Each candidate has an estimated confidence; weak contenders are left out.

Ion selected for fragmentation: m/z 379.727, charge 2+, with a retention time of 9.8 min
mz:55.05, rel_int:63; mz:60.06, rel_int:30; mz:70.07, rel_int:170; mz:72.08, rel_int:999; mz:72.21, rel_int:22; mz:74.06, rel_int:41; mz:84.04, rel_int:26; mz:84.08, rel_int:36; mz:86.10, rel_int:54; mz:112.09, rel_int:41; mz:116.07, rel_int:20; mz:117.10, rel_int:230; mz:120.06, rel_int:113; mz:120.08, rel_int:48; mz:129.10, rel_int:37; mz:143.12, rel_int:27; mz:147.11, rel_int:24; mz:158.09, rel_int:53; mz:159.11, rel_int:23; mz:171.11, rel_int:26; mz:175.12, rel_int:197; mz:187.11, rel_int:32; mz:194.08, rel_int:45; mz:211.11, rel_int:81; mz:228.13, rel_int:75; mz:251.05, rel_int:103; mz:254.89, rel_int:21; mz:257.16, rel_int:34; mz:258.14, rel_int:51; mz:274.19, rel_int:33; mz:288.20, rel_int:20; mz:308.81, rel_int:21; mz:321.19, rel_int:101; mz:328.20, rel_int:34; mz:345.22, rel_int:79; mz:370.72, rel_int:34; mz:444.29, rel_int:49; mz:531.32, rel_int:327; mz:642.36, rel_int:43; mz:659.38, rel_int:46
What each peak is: 175.12: y1 +R; 274.19: y2 +V; 345.22: y3 +A; 444.29: y4 +V; 531.32: y5 +S; 659.38: y6 +Q; 228.13: b2 +VQ; 158.09: y1-17; 257.16: y2-17; 328.20: y3-17; 642.36: y6-17; 321.19: y6-18^2; 211.11: b2-17; 370.72: precursor-18^2; 143.12: internal VA-28; 159.11: internal SV-28; 171.11: internal VA; 187.11: internal SV; 258.14: internal SVA; 72.08: imm. V; 84.04: imm. Q-17; 112.09: imm. R-17
Peptide matches:
1. VQSVAVR, very high, 99%
PTMs: none
Theoretical neutral mass: 757.4446 Da
Matched intensity: 69%
Cleavages seen: 6 of 6
Protein: DNA topoisomerase 1 (topA, A0A0K2G8P4)
Location: 173-179
Protein's organism: Nitrospira moscoviensis
Precursor neutral mass: 757.439 Da

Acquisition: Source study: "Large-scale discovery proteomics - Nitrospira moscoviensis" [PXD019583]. Taxonomy: Nitrospira moscoviensis. The sample: run type: fraction series; strain: M-1; genome: NZ_CP011801.1; material: cells; medium: NOB mineral salts medium with nitrite; setting: membrane bioreactor, steady state; extract: soluble protein fraction, high pH reversed-phase fractionated; fraction: high pH fraction 2. The protease here was trypsin. Data acquired on Q Exactive.